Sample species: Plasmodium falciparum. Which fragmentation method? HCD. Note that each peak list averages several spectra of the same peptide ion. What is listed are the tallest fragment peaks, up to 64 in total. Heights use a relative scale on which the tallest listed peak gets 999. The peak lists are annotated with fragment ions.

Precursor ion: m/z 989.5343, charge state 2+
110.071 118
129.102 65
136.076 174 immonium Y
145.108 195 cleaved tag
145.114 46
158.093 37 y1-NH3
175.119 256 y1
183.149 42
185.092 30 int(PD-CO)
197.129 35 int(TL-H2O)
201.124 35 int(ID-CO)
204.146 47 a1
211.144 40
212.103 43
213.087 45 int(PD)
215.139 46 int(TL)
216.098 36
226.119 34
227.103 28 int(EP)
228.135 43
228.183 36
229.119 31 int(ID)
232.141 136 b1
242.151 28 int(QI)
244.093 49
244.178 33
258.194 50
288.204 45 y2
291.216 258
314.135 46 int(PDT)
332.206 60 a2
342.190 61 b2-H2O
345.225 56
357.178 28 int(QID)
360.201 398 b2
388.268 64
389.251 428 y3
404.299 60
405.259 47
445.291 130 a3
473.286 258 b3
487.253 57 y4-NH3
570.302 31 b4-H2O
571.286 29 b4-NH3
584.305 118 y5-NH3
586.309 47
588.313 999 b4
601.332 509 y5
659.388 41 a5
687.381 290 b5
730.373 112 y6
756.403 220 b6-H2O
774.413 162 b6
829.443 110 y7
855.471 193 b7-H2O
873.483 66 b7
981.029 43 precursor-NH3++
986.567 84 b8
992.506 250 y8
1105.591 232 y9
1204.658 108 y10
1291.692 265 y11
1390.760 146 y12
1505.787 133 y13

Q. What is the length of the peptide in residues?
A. Number of residues: 16.

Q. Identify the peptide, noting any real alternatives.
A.
1. (itraq4)-SQIDVSVIYVEPDTLR | 99%